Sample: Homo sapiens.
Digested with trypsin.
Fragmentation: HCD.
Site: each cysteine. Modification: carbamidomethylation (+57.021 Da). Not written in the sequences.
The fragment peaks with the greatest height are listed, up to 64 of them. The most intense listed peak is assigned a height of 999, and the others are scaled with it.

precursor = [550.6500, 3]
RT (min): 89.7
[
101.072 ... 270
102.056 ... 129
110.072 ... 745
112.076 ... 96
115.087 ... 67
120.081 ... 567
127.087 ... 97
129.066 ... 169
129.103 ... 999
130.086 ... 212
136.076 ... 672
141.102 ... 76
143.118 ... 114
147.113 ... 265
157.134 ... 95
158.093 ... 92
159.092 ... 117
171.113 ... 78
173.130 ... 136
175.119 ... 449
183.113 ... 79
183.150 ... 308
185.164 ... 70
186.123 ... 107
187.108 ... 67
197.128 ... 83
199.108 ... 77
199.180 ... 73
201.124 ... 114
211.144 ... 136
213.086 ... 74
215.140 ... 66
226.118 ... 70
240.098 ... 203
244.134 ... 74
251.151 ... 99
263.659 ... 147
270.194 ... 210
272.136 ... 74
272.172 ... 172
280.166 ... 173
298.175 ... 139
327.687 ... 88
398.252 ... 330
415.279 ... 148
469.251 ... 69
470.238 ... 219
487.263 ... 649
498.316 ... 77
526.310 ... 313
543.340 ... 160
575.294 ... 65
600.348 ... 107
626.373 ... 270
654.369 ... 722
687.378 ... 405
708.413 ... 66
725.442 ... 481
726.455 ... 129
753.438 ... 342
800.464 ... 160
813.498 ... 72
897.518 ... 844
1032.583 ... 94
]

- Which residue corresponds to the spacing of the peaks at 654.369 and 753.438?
  The two peaks differ by 99.069; this matches valine (V), residue mass 99.068.

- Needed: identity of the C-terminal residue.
  Arginine, symbol R.

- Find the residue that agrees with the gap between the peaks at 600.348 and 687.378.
  Observed difference: 87.030. Matching residue: serine (S). Residue mass: 87.032.

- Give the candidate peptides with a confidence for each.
  RLQQQVPLSIPTNR (0.90)

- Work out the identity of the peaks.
  Q immonium	101.072
b2-NH3++	127.087
y1-NH3	158.093
y1	175.119
y4++	244.134
b4++	263.659
b2	270.194
y2-NH3	272.136
int. PLS-H2O	280.166
int. PLS	298.175
b5++	327.687
b3	398.252
y4-H2O	469.251
y4-NH3	470.238
y4	487.263
a4	498.316
b4	526.310
y5	600.348
a5	626.373
b5	654.369
y6	687.378
a6	725.442
b6	753.438
y7	800.464
y8	897.518

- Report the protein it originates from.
  Mitogen-activated protein kinase kinase kinase kinase 2 (MAP4K2, Q12851), residues 563 to 576.